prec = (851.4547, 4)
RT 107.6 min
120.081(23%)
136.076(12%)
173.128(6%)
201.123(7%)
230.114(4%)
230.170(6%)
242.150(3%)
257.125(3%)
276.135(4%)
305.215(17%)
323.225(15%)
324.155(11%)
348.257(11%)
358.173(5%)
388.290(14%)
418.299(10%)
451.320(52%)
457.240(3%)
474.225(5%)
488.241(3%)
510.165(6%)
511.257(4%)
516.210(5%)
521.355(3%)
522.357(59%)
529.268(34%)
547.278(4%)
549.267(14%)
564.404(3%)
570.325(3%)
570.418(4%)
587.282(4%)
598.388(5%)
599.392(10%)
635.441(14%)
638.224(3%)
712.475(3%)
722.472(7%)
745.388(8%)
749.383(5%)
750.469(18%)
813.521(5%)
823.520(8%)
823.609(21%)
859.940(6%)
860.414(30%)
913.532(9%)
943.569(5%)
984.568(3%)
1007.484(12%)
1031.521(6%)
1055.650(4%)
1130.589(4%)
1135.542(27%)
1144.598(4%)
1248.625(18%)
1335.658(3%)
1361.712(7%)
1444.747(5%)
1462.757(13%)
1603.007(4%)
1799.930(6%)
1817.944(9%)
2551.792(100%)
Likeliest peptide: TVPPEPGAPVDFQLLTQQVIQC[Carbamidomethyl]AYDIAK[TMTpro] (prob. 90%)
Mods: carbamidomethylation on C22 and a TMTpro tag on K28; Elemental formula: C148[13C]7H245N35[15N]2O46S; Calculated monoisotopic mass: 3401.7866 Da; Share of listed intensity explained: 37%; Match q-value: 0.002; Protein match: ARF GTPase-activating protein GIT1 (Git1, Q9Z272); Protein positions: 728-755; Species: Rattus norvegicus; Measured neutral mass: 3401.790 Da
Annotated peaks:
y2	522.357
y1	451.320
imm F	120.081
y4	750.469
tag ion	305.215
int PPEPGA	549.267
y3	635.441
imm Y	136.076
int PPE	324.155
y5	913.532
b2	201.123
int C[Carbamidomethyl]AYD	510.165
a2	173.128
b8	749.383
int TQQ	358.173
y7	1144.598
int PVDFQ	587.282
b13	1335.658
int TQQV	457.240
y6	984.568

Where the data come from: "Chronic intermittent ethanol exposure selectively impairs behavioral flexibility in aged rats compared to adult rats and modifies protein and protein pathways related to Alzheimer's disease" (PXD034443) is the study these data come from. The sample was prepared from Rattus norvegicus. Recorded for this sample: material: hippocampus; time: young adult (8 weeks old at start); tmt mix: ethanol gavage and water gavage rats; fraction: 6. Proteolysis: trypsin. Instrument for these spectra: Q Exactive HF.